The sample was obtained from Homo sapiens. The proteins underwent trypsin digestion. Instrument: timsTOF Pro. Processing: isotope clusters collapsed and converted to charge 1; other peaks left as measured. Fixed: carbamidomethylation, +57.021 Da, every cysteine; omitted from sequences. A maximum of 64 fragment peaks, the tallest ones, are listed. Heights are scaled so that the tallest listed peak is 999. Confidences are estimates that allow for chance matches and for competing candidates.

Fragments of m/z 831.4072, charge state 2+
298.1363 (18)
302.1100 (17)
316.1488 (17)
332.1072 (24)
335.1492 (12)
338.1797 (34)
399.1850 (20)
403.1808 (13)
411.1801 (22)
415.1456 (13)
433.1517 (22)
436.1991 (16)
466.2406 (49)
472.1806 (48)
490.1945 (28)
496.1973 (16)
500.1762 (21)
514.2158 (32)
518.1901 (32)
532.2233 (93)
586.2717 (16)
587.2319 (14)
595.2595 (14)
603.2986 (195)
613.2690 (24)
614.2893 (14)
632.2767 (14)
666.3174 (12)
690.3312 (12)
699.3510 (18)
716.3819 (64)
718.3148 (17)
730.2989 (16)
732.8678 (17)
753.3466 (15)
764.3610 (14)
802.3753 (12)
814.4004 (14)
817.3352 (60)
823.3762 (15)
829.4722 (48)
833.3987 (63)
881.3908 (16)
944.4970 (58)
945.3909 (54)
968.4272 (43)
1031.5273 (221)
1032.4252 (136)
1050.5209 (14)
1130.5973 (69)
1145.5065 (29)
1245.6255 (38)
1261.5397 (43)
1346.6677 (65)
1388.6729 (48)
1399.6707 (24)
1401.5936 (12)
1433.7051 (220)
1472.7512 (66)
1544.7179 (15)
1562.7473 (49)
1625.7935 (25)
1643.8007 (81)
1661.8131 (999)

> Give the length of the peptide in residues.
The peptide is 14 residues long.

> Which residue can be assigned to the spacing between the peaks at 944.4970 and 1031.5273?
Measured gap 87.0303 versus residue mass 87.0320: a match to serine (S).

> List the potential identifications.
VESTDVSDLLHQYR
Match confidence: near certain, 99%

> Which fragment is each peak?
1661.8131	prec
1031.5273	y8
1433.7051	y12
603.2986	y4
532.2233	b5
1130.5973	y9
1346.6677	y11
716.3819	y5
944.4970	y7
1562.7473	y13
466.2406	y3
829.4722	y6
1245.6255	y10
338.1797	y2
514.2158	b5-18
399.1850	b4-18
298.1363	b3-18
699.3510	y5-17
316.1488	b3
718.3148	b7
586.2717	y4-17
1544.7179	y13-18
403.1808	internal-STDV
690.3312	a7

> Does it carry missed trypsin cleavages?
None.

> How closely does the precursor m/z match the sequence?
Theory gives m/z 831.4101; the error is then -3.5 ppm.